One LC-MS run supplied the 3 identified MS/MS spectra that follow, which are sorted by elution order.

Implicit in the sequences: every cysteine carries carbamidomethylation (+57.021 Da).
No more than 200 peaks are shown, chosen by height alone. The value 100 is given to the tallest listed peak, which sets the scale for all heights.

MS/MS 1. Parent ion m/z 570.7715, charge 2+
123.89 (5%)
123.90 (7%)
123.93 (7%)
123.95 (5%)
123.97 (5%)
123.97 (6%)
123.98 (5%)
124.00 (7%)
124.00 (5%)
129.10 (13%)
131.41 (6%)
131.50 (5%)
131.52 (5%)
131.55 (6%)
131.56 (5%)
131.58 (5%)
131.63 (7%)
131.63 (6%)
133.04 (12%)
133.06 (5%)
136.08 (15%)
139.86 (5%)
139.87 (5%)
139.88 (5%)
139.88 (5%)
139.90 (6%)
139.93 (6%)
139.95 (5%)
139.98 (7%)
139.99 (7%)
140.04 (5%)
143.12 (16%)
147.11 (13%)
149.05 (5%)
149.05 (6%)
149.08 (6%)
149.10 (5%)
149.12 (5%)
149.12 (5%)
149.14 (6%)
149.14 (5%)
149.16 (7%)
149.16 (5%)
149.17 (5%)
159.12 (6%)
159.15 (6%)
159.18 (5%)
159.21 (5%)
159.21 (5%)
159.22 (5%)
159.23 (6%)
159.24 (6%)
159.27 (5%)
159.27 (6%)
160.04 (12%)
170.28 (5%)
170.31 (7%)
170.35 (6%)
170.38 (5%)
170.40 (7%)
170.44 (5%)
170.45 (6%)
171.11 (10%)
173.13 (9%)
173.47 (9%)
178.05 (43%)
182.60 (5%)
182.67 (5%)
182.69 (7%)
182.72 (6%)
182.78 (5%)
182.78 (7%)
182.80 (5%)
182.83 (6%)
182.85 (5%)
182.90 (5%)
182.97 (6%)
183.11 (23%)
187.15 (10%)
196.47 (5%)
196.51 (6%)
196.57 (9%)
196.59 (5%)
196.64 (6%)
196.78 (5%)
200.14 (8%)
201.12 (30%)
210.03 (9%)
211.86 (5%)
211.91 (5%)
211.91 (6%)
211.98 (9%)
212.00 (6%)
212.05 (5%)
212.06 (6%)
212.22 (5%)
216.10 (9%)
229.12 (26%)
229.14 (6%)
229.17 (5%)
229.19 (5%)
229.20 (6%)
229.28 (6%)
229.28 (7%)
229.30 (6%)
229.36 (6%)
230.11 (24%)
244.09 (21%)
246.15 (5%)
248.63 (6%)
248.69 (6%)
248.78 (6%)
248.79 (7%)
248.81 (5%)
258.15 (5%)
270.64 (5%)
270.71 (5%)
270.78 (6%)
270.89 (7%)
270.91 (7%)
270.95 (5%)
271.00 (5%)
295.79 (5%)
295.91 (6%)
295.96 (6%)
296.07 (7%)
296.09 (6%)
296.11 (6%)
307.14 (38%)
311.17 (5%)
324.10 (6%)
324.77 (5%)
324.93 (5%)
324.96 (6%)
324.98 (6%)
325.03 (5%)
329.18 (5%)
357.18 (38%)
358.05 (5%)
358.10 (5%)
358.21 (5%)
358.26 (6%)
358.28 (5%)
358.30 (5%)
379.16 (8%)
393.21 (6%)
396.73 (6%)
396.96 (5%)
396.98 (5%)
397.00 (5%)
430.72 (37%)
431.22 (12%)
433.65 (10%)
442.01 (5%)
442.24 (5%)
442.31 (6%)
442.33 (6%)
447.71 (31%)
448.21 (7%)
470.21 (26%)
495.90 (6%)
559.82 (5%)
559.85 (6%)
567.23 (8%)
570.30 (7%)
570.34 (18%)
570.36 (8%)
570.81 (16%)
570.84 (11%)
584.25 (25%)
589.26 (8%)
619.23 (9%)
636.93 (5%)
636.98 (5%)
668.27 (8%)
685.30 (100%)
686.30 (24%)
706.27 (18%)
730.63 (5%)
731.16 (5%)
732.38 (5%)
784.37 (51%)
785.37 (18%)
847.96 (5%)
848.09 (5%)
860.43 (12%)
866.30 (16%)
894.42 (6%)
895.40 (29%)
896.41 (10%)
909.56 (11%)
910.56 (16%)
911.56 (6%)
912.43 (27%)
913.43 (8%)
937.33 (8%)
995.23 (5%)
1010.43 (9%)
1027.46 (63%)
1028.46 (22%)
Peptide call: IDQVTNYCK - 0.99
Calculated monoisotopic mass: 1139.5281 Da
Precursor error: +0.3 ppm
Observed mass: 1139.528 Da
Specificity: one end was not made by the enzyme
Fragment ions: 129.10 is y1-H2O, 133.04 is imm(C(cam)), 136.08 is imm(Y), 147.11 is y1, 201.12 is a2, 216.10 is internal TN, 229.12 is b2, 244.09 is internal DQ, 296.11 is internal YC-CO, 307.14 is y2, 324.10 is internal YC, 329.18 is a3, 357.18 is b3, 379.16 is internal TNY, 447.71 is y7-H2O++, 448.21 is y7-H2O++ isotope, 470.21 is y3, 567.23 is y4-NH3, 584.25 is y4, 668.27 is y5-NH3, 685.30 is y5, 686.30 is y5 isotope, 784.37 is y6, 785.37 is y6 isotope, 894.42 is y7-H2O, 895.40 is y7-NH3, 896.41 is y7-NH3 isotope, 912.43 is y7, 913.43 is y7 isotope, 1010.43 is y8-NH3, 1027.46 is y8, 1028.46 is y8 isotope

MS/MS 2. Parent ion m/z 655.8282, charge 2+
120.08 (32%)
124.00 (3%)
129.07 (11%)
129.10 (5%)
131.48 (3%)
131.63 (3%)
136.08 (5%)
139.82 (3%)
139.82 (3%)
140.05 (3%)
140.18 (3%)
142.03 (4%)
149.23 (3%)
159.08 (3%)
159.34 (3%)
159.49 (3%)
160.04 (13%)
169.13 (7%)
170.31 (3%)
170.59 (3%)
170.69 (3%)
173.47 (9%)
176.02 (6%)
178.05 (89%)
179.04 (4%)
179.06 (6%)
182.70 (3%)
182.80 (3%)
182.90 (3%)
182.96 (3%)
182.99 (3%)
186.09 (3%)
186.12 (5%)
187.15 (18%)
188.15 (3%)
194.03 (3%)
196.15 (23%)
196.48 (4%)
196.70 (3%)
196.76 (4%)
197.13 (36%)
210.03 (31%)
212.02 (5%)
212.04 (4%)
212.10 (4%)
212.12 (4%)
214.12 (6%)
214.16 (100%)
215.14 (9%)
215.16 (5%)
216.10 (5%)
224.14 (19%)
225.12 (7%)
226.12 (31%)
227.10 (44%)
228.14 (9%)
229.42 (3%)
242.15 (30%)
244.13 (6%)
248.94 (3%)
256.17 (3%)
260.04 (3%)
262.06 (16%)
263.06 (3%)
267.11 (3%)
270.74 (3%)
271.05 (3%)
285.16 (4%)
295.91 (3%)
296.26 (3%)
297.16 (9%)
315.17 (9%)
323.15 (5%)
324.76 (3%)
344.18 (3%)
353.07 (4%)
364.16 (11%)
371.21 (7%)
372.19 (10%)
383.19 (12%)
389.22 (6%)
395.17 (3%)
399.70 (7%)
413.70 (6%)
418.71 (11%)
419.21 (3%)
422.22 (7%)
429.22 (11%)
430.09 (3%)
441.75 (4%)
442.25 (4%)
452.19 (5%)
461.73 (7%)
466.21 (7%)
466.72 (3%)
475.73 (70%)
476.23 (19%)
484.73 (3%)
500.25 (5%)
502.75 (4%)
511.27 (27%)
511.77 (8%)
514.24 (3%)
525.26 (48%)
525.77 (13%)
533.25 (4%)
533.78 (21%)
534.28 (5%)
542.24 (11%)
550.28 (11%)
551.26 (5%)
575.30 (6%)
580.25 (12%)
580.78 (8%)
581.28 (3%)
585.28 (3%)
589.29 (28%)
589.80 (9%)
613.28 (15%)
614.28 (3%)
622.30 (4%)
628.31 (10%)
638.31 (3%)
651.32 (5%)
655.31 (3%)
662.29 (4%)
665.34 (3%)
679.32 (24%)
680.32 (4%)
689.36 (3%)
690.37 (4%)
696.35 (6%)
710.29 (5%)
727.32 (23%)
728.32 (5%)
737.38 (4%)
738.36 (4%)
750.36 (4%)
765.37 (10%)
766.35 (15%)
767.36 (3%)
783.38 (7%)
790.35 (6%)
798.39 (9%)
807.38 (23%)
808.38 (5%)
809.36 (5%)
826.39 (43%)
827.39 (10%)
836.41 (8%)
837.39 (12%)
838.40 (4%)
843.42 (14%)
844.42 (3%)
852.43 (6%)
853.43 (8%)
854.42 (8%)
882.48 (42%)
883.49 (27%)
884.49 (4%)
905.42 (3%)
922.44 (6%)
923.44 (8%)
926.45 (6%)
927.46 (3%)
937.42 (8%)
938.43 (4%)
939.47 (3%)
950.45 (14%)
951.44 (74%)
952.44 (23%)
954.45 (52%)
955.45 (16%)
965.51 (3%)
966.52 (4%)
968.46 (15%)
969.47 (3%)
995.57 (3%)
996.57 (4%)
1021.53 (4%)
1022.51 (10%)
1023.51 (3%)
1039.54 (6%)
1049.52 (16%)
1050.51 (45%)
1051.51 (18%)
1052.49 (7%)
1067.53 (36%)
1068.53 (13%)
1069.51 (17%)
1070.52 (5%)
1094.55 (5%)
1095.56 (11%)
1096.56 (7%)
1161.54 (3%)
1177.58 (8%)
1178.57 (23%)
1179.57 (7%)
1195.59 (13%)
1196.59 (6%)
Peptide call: QIFGAEHANVQP - 0.99
Calculated monoisotopic mass: 1309.6415 Da
Precursor error: +0.3 ppm
Observed mass: 1309.642 Da
Specificity: one end was not made by the enzyme
Fragment ions: 120.08 is imm(F), 129.07 is internal GA, 186.09 is internal AN, 186.12 is internal NV-CO, 214.12 is internal NV, 214.16 is a2, 215.16 is a2 isotope, 224.14 is b2-H2O, 225.12 is b2-NH3, 226.12 is y2-H2O, 227.10 is y2-NH3, 228.14 is internal VQ, 242.15 is b2, 244.13 is y2, 267.11 is internal EH, 285.16 is internal ANV, 323.15 is internal HAN, 371.21 is b3-H2O, 372.19 is b3-NH3, 383.19 is b7-H2O++, 389.22 is b3, 395.17 is internal GAEH, 418.71 is b8-H2O++, 419.21 is b8-H2O++ isotope, 422.22 is internal HANV, 429.22 is b4-NH3, 452.19 is internal EHAN, 475.73 is b9-H2O++, 476.23 is b9-H2O++ isotope, 484.73 is b9++, 500.25 is b5-NH3, 525.26 is b10-H2O++, 525.77 is b10-H2O++ isotope, 589.29 is b11-H2O++, 589.80 is b11-H2O++ isotope, 628.31 is b6-H2O, 665.34 is y6, 765.37 is b7-H2O, 766.35 is b7-NH3, 767.36 is b7-NH3 isotope, 783.38 is b7, 836.41 is b8-H2O, 837.39 is b8-NH3, 838.40 is b8-NH3 isotope, 854.42 is b8, 905.42 is y9-NH3, 922.44 is y9, 950.45 is b9-H2O, 951.44 is b9-NH3, 952.44 is b9-NH3 isotope, 968.46 is b9, 969.47 is b9 isotope, 1039.54 is a10, 1049.52 is b10-H2O, 1050.51 is b10-NH3, 1051.51 is b10-NH3 isotope, 1052.49 is y10-NH3, 1067.53 is b10, 1068.53 is b10 isotope, 1069.51 is y10, 1070.52 is y10 isotope, 1177.58 is b11-H2O, 1178.57 is b11-NH3, 1179.57 is b11-NH3 isotope, 1195.59 is b11, 1196.59 is b11 isotope

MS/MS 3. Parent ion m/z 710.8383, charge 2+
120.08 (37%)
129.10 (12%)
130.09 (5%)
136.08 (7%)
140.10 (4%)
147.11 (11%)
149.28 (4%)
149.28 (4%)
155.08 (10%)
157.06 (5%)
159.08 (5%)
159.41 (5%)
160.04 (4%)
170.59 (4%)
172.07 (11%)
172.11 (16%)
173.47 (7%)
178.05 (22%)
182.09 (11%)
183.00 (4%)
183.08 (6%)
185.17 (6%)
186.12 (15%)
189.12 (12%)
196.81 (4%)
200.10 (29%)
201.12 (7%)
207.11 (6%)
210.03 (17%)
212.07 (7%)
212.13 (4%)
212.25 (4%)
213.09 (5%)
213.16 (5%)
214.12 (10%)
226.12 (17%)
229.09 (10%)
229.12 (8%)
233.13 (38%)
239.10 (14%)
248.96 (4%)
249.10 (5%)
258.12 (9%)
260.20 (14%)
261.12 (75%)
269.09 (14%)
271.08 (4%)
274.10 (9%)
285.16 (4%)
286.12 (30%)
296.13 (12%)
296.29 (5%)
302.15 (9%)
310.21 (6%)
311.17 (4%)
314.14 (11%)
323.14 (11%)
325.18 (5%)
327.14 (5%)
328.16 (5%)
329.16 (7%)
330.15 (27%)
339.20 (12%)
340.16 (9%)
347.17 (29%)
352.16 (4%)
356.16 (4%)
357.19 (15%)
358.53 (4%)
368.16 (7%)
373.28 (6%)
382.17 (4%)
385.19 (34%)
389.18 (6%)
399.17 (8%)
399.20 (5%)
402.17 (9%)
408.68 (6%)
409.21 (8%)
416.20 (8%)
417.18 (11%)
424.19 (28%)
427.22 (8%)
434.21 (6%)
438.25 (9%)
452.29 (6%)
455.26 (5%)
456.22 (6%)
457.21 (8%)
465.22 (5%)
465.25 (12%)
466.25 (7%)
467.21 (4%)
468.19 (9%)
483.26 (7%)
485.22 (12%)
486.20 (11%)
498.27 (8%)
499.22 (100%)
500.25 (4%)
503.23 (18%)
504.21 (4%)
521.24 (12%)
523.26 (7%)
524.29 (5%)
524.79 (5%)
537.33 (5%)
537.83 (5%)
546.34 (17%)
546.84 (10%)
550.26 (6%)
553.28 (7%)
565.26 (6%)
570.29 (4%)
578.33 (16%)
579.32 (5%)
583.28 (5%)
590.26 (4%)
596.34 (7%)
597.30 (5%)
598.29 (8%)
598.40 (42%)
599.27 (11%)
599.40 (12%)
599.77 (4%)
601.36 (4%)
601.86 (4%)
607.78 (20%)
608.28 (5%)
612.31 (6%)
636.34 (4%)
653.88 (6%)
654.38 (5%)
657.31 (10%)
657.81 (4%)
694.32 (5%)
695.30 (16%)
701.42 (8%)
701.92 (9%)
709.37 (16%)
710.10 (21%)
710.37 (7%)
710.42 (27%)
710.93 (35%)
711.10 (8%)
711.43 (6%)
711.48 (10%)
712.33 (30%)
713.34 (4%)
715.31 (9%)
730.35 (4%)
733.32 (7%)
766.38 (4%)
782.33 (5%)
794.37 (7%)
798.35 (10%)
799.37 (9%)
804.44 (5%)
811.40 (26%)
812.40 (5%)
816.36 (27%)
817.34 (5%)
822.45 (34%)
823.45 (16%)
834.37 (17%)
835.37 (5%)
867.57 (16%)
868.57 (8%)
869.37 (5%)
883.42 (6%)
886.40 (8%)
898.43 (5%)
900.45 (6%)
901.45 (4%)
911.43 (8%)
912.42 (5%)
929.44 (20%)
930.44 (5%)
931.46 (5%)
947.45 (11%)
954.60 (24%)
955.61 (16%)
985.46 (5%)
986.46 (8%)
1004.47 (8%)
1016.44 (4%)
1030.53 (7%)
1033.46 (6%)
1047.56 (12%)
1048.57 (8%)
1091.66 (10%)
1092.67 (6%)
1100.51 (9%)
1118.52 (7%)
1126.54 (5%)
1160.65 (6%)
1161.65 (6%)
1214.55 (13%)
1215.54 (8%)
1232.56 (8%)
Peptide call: QAFSSPDTIGNNVA - 0.99
Calculated monoisotopic mass: 1419.6630 Da
Precursor error: -0.7 ppm
Observed mass: 1419.662 Da
Specificity: one end was not made by the enzyme
Fragment ions: 120.08 is imm(F), 172.11 is a2, 182.09 is b2-H2O, 183.08 is b2-NH3, 189.12 is y2, 200.10 is b2, 285.16 is y3-H2O, 286.12 is internal GNN, 296.13 is internal PDT-H2O, 314.14 is internal PDT, 328.16 is internal NNV, 329.16 is b3-H2O, 330.15 is b3-NH3, 347.17 is b3, 385.19 is internal GNNV, 399.20 is y4-H2O, 416.20 is b4-H2O, 417.18 is b4-NH3, 427.22 is internal PDTI, 434.21 is b4, 457.21 is y5-NH3, 503.23 is b5-H2O, 504.21 is b5-NH3, 521.24 is b5, 570.29 is y6-NH3, 598.29 is internal PDTIGN, 715.31 is b7-H2O, 733.32 is b7, 816.36 is b8-H2O, 817.34 is b8-NH3, 834.37 is b8, 835.37 is b8 isotope, 883.42 is y9-NH3, 900.45 is y9, 901.45 is y9 isotope, 929.44 is b9-H2O, 930.44 is b9-H2O isotope, 947.45 is b9, 986.46 is b10-H2O, 1004.47 is b10, 1100.51 is b11-H2O, 1118.52 is b11, 1214.55 is b12-H2O, 1232.56 is b12

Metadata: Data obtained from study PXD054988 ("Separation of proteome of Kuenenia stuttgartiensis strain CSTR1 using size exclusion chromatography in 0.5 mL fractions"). organism=Candidatus Kuenenia stuttgartensis. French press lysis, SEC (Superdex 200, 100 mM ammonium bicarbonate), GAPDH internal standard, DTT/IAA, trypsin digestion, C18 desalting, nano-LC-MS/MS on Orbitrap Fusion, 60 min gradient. Sample conditions: run type: fraction series; strain: CSTR1; material: cell extract; extract: size exclusion fraction F17 (0.5 mL); fraction: F17. The protease here was trypsin. Spectra were recorded on Orbitrap Fusion using HCD fragmentation.